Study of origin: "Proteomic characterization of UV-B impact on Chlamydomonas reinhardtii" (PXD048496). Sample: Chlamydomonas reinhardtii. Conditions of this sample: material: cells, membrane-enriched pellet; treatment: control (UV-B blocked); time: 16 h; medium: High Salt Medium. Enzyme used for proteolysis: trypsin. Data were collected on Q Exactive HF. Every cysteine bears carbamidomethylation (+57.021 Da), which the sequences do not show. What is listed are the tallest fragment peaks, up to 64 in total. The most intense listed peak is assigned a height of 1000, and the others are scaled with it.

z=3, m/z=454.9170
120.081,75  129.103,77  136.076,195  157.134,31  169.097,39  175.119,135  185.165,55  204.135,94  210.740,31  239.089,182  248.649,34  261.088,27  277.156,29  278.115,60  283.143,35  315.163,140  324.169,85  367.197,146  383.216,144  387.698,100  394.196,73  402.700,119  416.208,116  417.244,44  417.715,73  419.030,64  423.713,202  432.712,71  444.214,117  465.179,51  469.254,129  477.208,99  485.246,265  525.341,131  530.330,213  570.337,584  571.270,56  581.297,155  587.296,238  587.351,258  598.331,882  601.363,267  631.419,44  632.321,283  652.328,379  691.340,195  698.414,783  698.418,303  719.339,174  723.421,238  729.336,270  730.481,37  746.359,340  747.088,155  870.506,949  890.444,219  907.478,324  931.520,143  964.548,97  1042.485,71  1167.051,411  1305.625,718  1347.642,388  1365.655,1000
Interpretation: GRVDGLIADVYGK, 0.99
Explained intensity: 22%
Source protein: Reticulon-like protein (CHLRE_16g689087v5, A8JAH1)
Position in protein: 244-256
Protein's organism: Chlamydomonas reinhardtii
Precursor neutral mass: 1361.729 Da
Stretches of unproven order: G1-G5, D9-V10, G12-K13
Fragment assignments:
120.081,75 [?]  129.103,77 [y1-H2O]  136.076,195 [imm(Y)]  157.134,31 [?]  169.097,39 [?]  175.119,135 [?]  185.165,55 [?]  204.135,94 [y2]  210.740,31 [?]  239.089,182 [?]  248.649,34 [?]  261.088,27 [?]  277.156,29 [?]  278.115,60 [?]  283.143,35 [?]  315.163,140 [?]  324.169,85 [?]  367.197,146 [y3]  383.216,144 [y7++]  387.698,100 [?]  394.196,73 [?]  402.700,119 [?]  416.208,116 [?]  417.244,44 [?]  417.715,73 [?]  419.030,64 [?]  423.713,202 [?]  432.712,71 [?]  444.214,117 [?]  465.179,51 [?]  469.254,129 [?]  477.208,99 [?]  485.246,265 [b5]  525.341,131 [?]  530.330,213 [?]  570.337,584 [a6]  571.270,56 [?]  581.297,155 [y5]  587.296,238 [?]  587.351,258 [?]  598.331,882 [b6]  601.363,267 [?]  631.419,44 [?]  632.321,283 [?]  652.328,379 [y6]  691.340,195 [?]  698.414,783 [?]  698.418,303 [?]  719.339,174 [?]  723.421,238 [?]  729.336,270 [?]  730.481,37 [?]  746.359,340 [?]  747.088,155 [?]  870.506,949 [?]  890.444,219 [?]  907.478,324 [?]  931.520,143 [?]  964.548,97 [?]  1042.485,71 [?]  1167.051,411 [?]  1305.625,718 [?]  1347.642,388 [?]  1365.655,1000 [?]